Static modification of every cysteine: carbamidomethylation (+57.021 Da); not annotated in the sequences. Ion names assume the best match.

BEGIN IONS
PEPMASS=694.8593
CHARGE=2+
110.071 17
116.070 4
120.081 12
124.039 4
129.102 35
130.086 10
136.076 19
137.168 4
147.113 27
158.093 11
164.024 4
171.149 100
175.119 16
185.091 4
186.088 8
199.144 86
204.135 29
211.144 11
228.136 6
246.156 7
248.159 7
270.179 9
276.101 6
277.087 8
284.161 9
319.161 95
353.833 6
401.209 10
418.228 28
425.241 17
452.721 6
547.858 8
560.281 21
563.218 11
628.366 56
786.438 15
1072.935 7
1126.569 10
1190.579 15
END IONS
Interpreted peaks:
- y1 +K, 147.113
- y2 +G, 204.135
- y3 +D, 319.161
- y4 +V, 418.228
- y6 +PL, 628.366
- y8 +GT, 786.438
- y11^2 +GM[Oxidation]E, 560.281
- y12 +A, 1190.579
- b2 +VV, 199.144
- b3 +A, 270.179
- y1-H2O, 129.102
- y1-NH3, 130.086
- y4-NH3, 401.209
- y12-CH4SO, 1126.569
- a2, 171.149
- internal PL, 211.144
- internal VAG, 228.136
- internal AGM[Oxidation], 276.101
- internal M[Oxidation]E, 277.087
- internal PLVD, 425.241
Best match: VVAGM[Oxidation]EGTPLVDGK
Chance of being right: 0.99
Also possible: nothing close
PTMs: oxidation on M5 | Calculated monoisotopic mass: 1387.7017 Da | Precursor mass error: +1.7 ppm | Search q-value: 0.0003 | Protein match: ATP-dependent zinc metalloprotease FtsH (ftsH, Q31PP7) | Measured neutral mass: 1387.704 Da

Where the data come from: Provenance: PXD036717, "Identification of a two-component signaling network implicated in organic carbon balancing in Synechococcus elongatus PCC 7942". organism=Synechococcus elongatus PCC 7942 = FACHB-805. Sample details: strain: PCC 7942; material: cells; genotype: sucrose export strain (CscB-SPS); extract: streptavidin-enriched biotinylated proteins; comparison: RpaA-APEX2 bait versus parent strain without fusion. Protein cleavage by trypsin. Data were collected on Q Exactive. Multiply charged fragments may be listed at their singly charged m/z, since the data were charge-deconvoluted.